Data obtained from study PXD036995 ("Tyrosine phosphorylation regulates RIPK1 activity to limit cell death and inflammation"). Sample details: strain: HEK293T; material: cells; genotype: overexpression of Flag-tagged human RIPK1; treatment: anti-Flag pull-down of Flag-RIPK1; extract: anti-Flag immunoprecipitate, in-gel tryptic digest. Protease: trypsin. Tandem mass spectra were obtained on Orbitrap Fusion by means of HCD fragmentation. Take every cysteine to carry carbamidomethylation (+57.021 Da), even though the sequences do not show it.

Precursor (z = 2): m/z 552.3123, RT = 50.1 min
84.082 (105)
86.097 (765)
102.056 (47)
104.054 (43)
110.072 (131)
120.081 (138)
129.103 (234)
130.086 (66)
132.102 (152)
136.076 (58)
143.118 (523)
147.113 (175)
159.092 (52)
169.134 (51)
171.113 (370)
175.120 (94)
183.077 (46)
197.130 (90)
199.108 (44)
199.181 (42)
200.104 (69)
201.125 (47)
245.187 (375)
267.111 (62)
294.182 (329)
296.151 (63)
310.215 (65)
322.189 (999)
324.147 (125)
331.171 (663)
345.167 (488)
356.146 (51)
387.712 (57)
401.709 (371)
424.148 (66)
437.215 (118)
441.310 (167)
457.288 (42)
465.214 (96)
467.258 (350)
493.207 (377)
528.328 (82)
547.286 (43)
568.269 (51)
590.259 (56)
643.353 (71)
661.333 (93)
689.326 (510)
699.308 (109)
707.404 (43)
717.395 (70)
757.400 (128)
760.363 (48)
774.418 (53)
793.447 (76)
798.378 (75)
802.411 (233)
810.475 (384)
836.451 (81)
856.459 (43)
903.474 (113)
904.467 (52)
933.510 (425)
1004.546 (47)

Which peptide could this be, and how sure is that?
VAPETKAIM[+15.9949]K (99%)

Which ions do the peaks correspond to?
147.113 (y1) | 836.451 (y7) | 933.510 (y8) | 467.258 (y8 2+) | 1004.546 (y9) | 171.113 (b2) | 810.475 (b8) | 129.103 (y1-H2O) | 130.086 (y1-NH3) | 793.447 (b8-NH3) | 143.118 (a2) | 84.082 (immonium K-NH3) | 86.097 (immonium L/I) | 102.056 (immonium E) | 104.054 (immonium M)
Another precursor seems to contribute: HWPFMVVNDAGRPK (3+, m/z 551.95): 324.147 (b2) | 457.288 (y4) | 528.328 (y5) | 568.269 (b4) | 643.353 (y6) | 699.308 (b5) | 757.400 (y7) | 798.378 (b6)